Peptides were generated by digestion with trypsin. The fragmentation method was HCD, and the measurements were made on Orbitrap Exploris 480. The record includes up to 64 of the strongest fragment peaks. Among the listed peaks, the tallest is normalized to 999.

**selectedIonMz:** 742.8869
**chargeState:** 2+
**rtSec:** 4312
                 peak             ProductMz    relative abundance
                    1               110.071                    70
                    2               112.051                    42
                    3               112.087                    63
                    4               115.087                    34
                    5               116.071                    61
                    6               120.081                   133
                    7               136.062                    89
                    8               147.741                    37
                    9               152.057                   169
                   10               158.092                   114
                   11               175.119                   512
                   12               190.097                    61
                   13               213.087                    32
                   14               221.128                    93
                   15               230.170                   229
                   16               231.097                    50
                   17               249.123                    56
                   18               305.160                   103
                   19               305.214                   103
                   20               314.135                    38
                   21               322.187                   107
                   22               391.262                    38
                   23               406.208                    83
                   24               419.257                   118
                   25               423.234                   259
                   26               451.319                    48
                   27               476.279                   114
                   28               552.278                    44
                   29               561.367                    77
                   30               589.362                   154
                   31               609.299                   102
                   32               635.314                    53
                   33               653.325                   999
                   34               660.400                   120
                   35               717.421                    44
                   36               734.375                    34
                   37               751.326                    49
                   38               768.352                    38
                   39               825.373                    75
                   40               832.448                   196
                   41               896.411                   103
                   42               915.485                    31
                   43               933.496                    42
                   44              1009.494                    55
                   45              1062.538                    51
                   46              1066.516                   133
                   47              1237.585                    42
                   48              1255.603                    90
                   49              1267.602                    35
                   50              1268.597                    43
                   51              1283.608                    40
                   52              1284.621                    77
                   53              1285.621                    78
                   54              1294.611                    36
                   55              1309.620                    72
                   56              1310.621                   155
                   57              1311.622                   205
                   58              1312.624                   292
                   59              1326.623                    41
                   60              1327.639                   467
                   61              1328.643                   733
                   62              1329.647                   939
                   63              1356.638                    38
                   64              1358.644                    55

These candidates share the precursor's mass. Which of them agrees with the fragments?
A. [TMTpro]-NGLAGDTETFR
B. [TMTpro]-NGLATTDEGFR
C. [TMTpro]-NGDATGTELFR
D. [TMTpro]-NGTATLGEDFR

[TMTpro]-NGLAGDTETFR, option A.

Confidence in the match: firm, 99%
Labelled peaks: 175.12 = y1 +R, 322.19 = y2 +F, 423.23 = y3 +T, 552.28 = y4 +E, 653.33 = y5 +T, 768.35 = y6 +D, 825.37 = y7 +G, 896.41 = y8 +A, 1009.49 = y9 +L, 1066.52 = y10 +G, 419.26 = b1 +[TMTpro]-N, 476.28 = b2 +G, 589.36 = b3 +L, 660.40 = b4 +A, 717.42 = b5 +G, 832.45 = b6 +D, 933.50 = b7 +T, 1062.54 = b8 +E, 158.09 = y1-17, 305.16 = y2-17, 406.21 = y3-17, 635.31 = y5-18, 751.33 = y6-17, 915.49 = b7-18, 391.26 = a1, 561.37 = a3, 734.38 = parent-17^2, 213.09 = internal TE-18, 221.13 = internal TF-28, 231.10 = internal TE, 249.12 = internal TF, 112.09 = R-17 immonium, 120.08 = F immonium, 305.21 = intact tag